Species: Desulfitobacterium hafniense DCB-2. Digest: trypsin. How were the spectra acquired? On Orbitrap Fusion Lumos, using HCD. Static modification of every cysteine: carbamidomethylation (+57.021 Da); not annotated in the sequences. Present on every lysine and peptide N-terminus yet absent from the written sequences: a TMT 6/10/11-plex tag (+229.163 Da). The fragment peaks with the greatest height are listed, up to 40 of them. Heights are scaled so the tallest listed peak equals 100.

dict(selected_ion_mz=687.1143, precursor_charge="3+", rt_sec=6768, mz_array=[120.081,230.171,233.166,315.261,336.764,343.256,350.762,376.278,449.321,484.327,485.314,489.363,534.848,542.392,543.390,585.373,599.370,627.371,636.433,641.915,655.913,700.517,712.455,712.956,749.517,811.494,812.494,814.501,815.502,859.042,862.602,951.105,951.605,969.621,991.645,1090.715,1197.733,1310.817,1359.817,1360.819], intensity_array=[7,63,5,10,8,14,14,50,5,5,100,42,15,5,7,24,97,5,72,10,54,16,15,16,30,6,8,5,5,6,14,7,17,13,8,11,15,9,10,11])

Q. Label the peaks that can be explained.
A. immonium F = 120.081, tag ion = 230.171, a1 = 315.261, b1 = 343.256, b2(2+) = 350.762, y1 = 376.278, b5(2+) = 485.314, y2 = 489.363, b6(2+) = 534.848, b7(2+) = 599.370, internal KPGD = 627.371, y3 = 636.433, b8(2+) = 655.913, b2 = 700.517, b9(2+) = 712.455, b9(2+)+i = 712.956, y4 = 749.517, y11(2+) = 859.042, y5 = 862.602, b5-H2O = 951.605, b5 = 969.621, y6 = 991.645, y7 = 1090.715, b7 = 1197.733, b8 = 1310.817, y10 = 1359.817, y10+i = 1360.819

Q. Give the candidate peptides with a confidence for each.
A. IKPGDVELIFLK (99%)

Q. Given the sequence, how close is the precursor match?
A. The calculated m/z comes out at 687.1093, for an error of +7.2 ppm.

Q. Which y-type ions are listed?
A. y1, y2, y3, y4, y5, y6, y7, y10 and y11.

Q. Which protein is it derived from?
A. Glyoxalase/bleomycin resistance protein/dioxygenase (Dhaf_1334, B8G272), residues 39 to 50.

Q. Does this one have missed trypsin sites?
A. None present.